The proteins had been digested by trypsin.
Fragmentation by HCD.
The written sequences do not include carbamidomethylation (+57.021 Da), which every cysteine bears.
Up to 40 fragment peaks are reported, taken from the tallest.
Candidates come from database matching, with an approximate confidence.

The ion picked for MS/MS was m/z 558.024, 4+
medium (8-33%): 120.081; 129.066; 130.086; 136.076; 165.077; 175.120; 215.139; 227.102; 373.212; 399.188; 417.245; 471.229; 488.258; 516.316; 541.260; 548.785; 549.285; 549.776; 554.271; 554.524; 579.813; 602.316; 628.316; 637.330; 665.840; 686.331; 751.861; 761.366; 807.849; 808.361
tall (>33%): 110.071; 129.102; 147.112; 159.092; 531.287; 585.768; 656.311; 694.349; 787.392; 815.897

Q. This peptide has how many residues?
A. 19 residues.

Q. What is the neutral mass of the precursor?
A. 2228.067 Da, where the mass equals 4 times (m/z − 1.00728).

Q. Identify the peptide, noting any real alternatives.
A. RGEQQGWNDNRGTDVVLER, probability 0.99

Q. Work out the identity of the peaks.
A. imm W = 159.092, y1 = 175.120, y3 = 417.245, b4 = 471.229, y4 = 516.316, y10 2+ = 579.813, y11-H2O 2+ = 628.316, y11 2+ = 637.330, b6 = 656.311, y12 2+ = 694.349, y13 2+ = 787.392, b14 2+ = 807.849, y14 2+ = 815.897